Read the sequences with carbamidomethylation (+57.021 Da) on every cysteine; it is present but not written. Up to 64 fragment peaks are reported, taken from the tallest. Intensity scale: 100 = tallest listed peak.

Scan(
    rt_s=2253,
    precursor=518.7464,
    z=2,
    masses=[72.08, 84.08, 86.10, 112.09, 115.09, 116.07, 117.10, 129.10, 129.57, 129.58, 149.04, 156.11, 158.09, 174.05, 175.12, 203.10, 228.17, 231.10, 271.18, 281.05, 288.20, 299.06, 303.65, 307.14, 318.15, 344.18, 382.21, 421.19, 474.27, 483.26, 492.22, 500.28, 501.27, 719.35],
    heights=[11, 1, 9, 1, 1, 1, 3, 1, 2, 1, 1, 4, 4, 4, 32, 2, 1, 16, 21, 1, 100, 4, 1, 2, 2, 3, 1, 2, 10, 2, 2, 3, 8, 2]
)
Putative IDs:
* VW(+31.99)NLANCK	40%
Ions assigned: 307.14 = y2 | 421.19 = y3 | 492.22 = y4 | 719.35 = y6 | 318.15 = b2 | 129.10 = y1-H2O | 72.08 = immonium V | 84.08 = immonium K-NH3 | 86.10 = immonium L/I

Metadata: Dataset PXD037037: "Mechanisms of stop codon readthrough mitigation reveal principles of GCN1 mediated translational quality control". The study's record names Caenorhabditis elegans and Homo sapiens. Digestion protease: trypsin. The instrument was Q Exactive HF, and the fragmentation method was HCD.